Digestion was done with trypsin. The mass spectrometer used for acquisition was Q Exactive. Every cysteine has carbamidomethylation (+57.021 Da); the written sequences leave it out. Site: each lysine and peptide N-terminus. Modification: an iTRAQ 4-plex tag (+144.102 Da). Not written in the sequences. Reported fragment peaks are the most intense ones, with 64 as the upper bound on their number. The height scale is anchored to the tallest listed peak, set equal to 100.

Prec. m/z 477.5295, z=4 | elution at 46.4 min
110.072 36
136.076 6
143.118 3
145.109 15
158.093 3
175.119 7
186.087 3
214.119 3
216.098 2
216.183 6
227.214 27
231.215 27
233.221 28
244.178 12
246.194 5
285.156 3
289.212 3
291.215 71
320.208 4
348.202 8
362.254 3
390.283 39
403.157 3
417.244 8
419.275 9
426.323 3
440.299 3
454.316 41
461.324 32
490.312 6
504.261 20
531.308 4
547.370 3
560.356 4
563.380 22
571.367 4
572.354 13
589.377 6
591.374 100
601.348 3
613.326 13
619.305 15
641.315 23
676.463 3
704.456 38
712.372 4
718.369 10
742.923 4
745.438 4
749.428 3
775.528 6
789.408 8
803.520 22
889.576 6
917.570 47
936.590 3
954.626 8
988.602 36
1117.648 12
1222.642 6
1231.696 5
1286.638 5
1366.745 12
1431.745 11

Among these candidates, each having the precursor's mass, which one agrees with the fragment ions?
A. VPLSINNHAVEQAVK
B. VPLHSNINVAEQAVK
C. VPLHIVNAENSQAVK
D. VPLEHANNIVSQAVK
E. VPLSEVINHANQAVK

The answer is VPLHIVNAENSQAVK, option C. Matching the b and y ions to the spectrum gives 7 for A, 7 for B, 13 for C, 7 for D and 7 for E.

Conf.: 0.99
Peak annotations:
110.072 immonium H
145.109 whole tag
158.093 int. NA-CO
186.087 int. NA
214.119 int. VN
216.098 int. SQ
216.183 a1
244.178 b1
285.156 int. VNA
291.215 y1
348.202 int. PLH
390.283 y2
426.323 a3
454.316 b3
461.324 y3
560.356 int. PLHIV
563.380 a4
571.367 y4-H2O
572.354 y4-NH3
589.377 y4
591.374 b4
676.463 a5
704.456 b5
775.528 a6
803.520 b6
889.576 a7
917.570 b7
988.602 b8
1117.648 b9
1231.696 b10